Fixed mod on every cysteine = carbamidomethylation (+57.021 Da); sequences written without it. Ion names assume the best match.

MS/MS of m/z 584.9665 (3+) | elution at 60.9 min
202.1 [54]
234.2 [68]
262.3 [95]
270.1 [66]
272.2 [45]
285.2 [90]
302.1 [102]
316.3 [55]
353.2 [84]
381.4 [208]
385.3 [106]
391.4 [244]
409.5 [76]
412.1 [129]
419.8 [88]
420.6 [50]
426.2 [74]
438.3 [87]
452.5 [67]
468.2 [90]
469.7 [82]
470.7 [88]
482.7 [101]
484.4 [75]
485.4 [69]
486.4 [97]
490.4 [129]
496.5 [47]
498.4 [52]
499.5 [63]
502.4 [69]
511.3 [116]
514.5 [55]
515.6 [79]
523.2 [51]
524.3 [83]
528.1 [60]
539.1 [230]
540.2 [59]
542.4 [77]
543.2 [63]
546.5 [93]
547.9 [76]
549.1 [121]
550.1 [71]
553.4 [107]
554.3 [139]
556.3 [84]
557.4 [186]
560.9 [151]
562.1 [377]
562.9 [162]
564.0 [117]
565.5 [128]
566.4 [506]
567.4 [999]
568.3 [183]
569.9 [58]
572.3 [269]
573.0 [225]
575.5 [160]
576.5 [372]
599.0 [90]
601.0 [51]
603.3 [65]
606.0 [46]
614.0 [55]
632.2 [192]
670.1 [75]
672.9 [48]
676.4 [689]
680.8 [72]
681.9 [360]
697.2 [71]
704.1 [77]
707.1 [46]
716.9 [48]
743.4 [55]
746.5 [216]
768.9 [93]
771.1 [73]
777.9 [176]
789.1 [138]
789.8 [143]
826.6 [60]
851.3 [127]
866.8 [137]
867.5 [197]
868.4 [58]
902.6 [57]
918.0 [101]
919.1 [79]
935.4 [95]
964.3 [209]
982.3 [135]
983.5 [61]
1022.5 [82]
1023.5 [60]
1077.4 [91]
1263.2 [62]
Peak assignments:
- y2, 262.3
- y3, 391.4
- y4, 490.4
- y6, 676.4
- y8, 902.6
- y10 2+, 599.0
- y12 2+, 670.1
- y14 2+, 777.9
- b5, 486.4
- b6, 557.4
- b8, 851.3
- b8 2+, 426.2
- b9 2+, 482.7
- b10, 1077.4
- b12 2+, 632.2
- b13 2+, 681.9
- b14 2+, 746.5
- b5-H2O, 468.2
Possible sequences: {"VVDTAAFM(+15.99)LIDAVESR": 0.99}
Modified residues: oxidation on M8
Mass error: +0.7 ppm
Backbone bonds with an ion: 10 of 15
Neutral mass: 1751.878 Da

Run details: Organism of origin: Verticillium longisporum. Recorded for this sample: strain: Vl43; material: culture supernatant (exoproteome); medium: simulated xylem medium; time: 4 days in test medium after 4 days pre-culture. The protein sample was treated with trypsin for digestion. The fragmentation method was CID, and the measurements were made on LTQ Orbitrap Velos. The fragment scans are low resolution (about ±0.5 m/z).